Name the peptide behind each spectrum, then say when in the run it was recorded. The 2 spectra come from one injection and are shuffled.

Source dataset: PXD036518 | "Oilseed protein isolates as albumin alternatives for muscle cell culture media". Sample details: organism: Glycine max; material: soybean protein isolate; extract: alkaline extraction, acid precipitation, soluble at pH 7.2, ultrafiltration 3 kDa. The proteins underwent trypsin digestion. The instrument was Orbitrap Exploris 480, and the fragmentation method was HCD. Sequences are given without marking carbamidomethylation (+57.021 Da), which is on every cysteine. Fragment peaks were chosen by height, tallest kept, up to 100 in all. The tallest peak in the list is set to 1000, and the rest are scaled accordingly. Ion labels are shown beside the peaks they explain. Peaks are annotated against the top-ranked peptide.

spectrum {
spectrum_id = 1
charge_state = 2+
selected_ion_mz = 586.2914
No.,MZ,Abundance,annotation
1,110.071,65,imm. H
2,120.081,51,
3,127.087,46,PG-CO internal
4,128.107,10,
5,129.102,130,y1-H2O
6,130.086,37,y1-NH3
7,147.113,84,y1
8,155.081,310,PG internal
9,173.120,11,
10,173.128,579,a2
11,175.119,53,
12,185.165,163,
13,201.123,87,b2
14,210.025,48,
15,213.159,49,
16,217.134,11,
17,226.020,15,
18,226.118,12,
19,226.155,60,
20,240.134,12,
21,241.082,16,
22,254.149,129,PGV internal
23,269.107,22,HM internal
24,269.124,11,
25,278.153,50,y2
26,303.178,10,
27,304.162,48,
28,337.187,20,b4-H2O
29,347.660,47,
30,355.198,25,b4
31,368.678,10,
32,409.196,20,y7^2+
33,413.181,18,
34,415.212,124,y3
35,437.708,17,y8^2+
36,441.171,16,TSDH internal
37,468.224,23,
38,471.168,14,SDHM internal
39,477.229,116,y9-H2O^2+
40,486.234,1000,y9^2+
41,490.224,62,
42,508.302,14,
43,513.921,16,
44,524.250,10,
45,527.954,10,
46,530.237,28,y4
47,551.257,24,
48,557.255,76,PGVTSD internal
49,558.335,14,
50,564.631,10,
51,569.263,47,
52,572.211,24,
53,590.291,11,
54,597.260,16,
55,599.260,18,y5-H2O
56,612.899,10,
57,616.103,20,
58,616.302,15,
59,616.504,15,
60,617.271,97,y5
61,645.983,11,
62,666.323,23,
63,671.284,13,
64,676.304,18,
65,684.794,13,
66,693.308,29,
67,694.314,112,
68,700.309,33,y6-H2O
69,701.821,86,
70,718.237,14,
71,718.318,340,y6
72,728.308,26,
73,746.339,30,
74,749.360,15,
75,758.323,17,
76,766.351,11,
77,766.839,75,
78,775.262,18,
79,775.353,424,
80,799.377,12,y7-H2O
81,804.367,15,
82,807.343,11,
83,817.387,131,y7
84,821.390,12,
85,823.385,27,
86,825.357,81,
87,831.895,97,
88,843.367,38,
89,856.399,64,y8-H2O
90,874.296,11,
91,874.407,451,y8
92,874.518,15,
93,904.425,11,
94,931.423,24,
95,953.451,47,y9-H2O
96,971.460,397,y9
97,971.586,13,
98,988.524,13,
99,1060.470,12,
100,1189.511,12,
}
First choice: SIPGVTSDHMK, probability 99%
Retention time: 33.1 min

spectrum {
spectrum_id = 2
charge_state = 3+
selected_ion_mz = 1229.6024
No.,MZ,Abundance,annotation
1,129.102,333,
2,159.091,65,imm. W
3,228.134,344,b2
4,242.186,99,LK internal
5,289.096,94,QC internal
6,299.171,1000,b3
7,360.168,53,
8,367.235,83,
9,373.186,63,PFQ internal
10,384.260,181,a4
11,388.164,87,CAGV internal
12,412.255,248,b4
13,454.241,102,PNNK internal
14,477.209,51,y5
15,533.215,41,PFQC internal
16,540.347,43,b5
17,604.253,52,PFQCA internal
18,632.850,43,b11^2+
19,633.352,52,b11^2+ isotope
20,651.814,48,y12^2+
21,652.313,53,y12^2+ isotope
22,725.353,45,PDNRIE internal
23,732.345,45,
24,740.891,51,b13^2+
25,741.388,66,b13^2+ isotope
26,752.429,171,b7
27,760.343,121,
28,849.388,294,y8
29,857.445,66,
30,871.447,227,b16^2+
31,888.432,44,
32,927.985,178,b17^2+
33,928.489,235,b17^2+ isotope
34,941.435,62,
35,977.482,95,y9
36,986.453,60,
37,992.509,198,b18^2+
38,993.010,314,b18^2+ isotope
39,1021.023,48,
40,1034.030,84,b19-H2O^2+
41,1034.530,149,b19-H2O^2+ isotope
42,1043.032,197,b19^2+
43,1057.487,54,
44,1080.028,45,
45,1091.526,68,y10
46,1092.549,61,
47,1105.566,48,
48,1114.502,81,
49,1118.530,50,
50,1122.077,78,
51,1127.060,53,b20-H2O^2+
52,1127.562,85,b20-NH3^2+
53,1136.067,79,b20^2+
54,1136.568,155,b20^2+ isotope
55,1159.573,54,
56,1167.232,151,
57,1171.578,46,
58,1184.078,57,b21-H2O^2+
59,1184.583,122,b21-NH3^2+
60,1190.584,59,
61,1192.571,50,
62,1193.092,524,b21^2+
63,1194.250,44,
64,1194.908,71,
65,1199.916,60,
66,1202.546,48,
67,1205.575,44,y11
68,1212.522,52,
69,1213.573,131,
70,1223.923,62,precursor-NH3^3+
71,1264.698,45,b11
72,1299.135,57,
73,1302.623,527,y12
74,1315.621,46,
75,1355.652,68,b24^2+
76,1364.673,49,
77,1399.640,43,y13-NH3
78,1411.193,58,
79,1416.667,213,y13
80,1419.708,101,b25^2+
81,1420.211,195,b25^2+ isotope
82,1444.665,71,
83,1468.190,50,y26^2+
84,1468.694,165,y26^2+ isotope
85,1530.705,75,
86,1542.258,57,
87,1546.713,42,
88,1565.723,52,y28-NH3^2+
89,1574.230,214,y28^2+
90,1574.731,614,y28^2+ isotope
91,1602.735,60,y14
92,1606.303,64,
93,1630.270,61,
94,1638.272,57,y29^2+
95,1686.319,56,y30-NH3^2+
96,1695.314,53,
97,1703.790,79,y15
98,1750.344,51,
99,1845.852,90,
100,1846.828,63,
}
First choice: LNALKPDNRIESEGGFIETWNPNNKPFQCAGVA, probability 99%
Retention time: 52.6 min